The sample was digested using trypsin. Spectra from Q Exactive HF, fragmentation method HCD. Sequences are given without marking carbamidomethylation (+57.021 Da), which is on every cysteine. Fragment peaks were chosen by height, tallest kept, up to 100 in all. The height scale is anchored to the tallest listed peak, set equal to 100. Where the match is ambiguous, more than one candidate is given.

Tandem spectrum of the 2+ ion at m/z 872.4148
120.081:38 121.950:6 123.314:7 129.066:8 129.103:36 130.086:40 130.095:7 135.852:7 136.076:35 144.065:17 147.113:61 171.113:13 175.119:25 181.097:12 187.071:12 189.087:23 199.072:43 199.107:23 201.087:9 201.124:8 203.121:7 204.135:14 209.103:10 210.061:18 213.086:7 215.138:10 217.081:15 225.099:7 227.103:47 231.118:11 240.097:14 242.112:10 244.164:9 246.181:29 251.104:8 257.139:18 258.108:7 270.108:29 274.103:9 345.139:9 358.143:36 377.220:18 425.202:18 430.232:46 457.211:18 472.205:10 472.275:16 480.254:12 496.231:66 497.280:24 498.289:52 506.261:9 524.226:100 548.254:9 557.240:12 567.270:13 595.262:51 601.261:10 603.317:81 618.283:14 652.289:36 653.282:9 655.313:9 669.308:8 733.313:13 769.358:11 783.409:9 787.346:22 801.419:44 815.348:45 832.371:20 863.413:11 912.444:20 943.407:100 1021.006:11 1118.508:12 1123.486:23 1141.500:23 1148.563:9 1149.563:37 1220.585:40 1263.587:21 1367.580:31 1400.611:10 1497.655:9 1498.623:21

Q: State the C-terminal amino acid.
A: K (lysine).

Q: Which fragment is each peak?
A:
- y1 +K, 147.113
- y2 +V, 246.181
- y3 +M, 377.220
- y4 +E, 506.261
- y5 +P, 603.317
- y7 +PT, 801.419
- y10 +GYQ, 1149.563
- y11 +A, 1220.585
- b2 +(pyro)-QQ, 240.097
- b4 +FH, 524.226
- b5 +A, 595.262
- b6 +G, 652.289
- b7 +Y, 815.348
- b8 +Q, 943.407
- b8++, 472.205
- b10 +PT, 1141.500
- b12 +PE, 1367.580
- b13 +M, 1498.623
- y1-H2O, 129.103
- y1-NH3, 130.086
- y7-H2O, 783.409
- y8-NH3, 912.444
- b10-H2O, 1123.486
- a4, 496.231
- a5, 567.270
- prec-H2O++, 863.413
- int. AG, 129.066
- int. PT-CO, 171.113
- int. PT-H2O, 181.097
- int. PT, 199.107
- int. MV-CO, 203.121
- int. HA, 209.103
- int. PE, 227.103
- int. MV, 231.118
- int. PEM, 358.143
- int. PTPE, 425.202
- int. PEMV, 457.211
- int. PTPEMV, 655.313
- imm. F, 120.081
- imm. Y, 136.076

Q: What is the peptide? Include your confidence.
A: (pyro)-QQFHAGYQPTPEMVK
Confidence: very high, 99%
Competing matches: -

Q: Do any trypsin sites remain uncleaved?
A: Zero missed sites.

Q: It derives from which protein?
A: Fatty-acid and retinol-binding protein 1 (far-6, Q9XUB7, Caenorhabditis elegans), residues 123 to 137.